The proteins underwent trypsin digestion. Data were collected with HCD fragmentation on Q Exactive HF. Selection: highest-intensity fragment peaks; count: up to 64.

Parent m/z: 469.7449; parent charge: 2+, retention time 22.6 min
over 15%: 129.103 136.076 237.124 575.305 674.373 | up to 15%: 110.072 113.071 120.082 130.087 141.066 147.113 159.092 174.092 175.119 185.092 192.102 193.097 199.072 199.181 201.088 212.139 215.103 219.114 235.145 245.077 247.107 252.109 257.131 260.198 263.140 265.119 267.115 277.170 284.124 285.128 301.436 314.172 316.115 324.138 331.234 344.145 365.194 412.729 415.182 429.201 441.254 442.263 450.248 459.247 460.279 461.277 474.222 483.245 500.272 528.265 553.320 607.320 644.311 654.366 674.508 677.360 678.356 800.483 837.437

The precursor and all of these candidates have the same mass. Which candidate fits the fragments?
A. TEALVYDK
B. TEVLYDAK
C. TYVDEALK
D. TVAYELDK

Candidate C. Matched b and y ions by option: 3 for A, 2 for B, 8 for C and 3 for D.

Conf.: very high, 99%
Ions assigned:
m/z 147.113: y(1)
m/z 260.198: y(2)
m/z 331.234: y(3)
m/z 460.279: y(4)
m/z 575.305: y(5)
m/z 674.373: y(6)
m/z 837.437: y(7)
m/z 265.119: b(2)
m/z 129.103: y(1)-H2O
m/z 130.087: y(1)-NH3
m/z 442.263: y(4)-H2O
m/z 247.107: b(2)-H2O
m/z 237.124: a(2)
m/z 201.088: int EA
m/z 215.103: int VD
m/z 235.145: int YV-CO
m/z 245.077: int DE
m/z 263.140: int YV
m/z 314.172: int EAL
m/z 316.115: int DEA
m/z 344.145: int VDE
m/z 415.182: int VDEA
m/z 429.201: int DEAL
m/z 136.076: imm(Y)